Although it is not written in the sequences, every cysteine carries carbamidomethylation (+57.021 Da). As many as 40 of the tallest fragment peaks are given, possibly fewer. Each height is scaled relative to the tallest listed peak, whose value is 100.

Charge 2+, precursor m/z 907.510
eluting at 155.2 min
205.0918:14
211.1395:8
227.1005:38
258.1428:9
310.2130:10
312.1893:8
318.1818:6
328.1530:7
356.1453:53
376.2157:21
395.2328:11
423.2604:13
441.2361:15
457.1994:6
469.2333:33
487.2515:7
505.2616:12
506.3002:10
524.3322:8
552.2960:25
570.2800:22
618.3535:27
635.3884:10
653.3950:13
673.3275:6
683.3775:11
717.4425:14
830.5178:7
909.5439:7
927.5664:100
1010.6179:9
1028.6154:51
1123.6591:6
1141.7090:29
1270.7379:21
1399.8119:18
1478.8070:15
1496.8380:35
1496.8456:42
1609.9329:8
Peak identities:
376.2157,y3 +TQK
505.2616,y4 +E
618.3535,y5 +L
830.5178,y7 +LV
927.5664,y8 +P
1028.6154,y9 +T
1141.7090,y10 +L
1270.7379,y11 +E
1399.8119,y12 +E
1496.8380,y13 +P
1609.9329,y14 +L
318.1818,b3 +GFL
673.3275,b6 +PEE
258.1428,y2-NH3
487.2515,y4-H2O
909.5439,y8-H2O
1010.6179,y9-H2O
506.3002,y9-NH3++
1123.6591,y10-H2O
1478.8070,y13-H2O
441.2361,int(ELTP)
469.2333,int(LPEE)
570.2800,int(PEELT)
653.3950,int(PLVLET)
Assignment: GFLPEELTPLVLETQK - 0.99
Modifications: none
Elemental formula: C84H136N18O26
Calculated monoisotopic mass: 1812.9873 Da
Share of listed intensity explained: 64%
Order taken from the database: G1-F2, L10-V11, T14-K16

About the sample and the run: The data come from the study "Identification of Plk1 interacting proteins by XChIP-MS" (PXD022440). The material is from Xenopus laevis. The study asks which chromatin-bound and nuclear proteins interact with Polo-like kinase 1 during unperturbed DNA replication in Xenopus egg extracts. Sperm nuclei replicated in extract for 15 or 60 minutes were cross-linked, their chromatin was sheared, and it was immunoprecipitated with anti-Plk1 or pre-immune control serum before shotgun proteomics. Experimental condition: material: chromatin immunoprecipitate from sperm nuclei replicated in egg extract; extract: formaldehyde cross-linked chromatin immunoprecipitation, in-gel tryptic digest. Enzyme: trypsin. Acquired on TripleTOF 4600.